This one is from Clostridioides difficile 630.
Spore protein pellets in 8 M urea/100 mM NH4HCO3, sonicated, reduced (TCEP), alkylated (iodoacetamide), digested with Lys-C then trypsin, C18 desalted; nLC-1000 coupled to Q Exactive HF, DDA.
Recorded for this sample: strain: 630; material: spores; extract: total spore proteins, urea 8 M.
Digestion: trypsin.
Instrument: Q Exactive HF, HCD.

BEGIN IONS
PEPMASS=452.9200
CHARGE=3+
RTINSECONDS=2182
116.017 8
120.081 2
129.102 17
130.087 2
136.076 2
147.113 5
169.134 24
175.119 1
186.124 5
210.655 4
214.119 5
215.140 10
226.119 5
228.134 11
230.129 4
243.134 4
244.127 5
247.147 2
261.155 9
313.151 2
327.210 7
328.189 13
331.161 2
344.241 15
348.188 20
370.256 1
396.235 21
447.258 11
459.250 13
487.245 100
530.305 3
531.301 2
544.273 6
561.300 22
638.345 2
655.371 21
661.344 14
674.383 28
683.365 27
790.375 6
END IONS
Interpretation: RIGC[Carbamidomethyl]PVINVSNK 99%
Mods: carbamidomethylation on C4
Chemical formula: C57H101N19O17S
Calculated monoisotopic mass: 1355.7344 Da
Precursor mass error: +2.8 ppm
Matched intensity: 68%
Peak identities: b4 487.245, y6 674.383, b6 683.365, y5 561.300, a6 655.371, y3 348.188, y1-H2O 129.102, a4 459.250, int. IN 228.134, y4 447.258, y2 261.155, b3 327.210, y10^2+ 544.273, int. NV-CO 186.124, b4^2+ 244.127, int. NV 214.119, y1 147.113, y3-NH3 331.161, y1-NH3 130.087